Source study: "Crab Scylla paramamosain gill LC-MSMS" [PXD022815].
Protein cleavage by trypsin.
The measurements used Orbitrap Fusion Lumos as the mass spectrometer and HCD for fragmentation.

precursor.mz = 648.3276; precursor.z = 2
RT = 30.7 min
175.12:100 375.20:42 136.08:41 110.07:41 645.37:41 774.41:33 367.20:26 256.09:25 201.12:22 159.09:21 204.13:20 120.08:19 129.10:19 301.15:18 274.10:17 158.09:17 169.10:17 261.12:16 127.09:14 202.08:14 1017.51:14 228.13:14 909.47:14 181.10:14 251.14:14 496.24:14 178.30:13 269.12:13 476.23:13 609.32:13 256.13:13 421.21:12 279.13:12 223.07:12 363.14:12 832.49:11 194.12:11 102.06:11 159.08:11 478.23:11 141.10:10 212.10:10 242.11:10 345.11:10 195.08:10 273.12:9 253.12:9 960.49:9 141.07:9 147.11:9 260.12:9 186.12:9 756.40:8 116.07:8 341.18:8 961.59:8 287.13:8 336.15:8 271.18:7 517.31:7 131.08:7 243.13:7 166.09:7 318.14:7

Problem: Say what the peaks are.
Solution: 147.11 y1 | 204.13 y2 | 367.20 y3 | 496.24 y4 | 609.32 y5 | 909.47 y8 | 159.08 b2 | 274.10 b3 | 129.10 y1-18 | 186.12 y2-18 | 478.23 y4-18 | 141.07 b2-18 | 256.09 b3-18 | 131.08 a2 | 301.15 SNV internal | 102.06 E immonium | 136.08 Y immonium

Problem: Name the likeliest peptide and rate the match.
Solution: ASDISNVIEYGK (prob. 0.99)

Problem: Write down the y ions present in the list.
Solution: y1, y2, y3, y4, y5 and y8.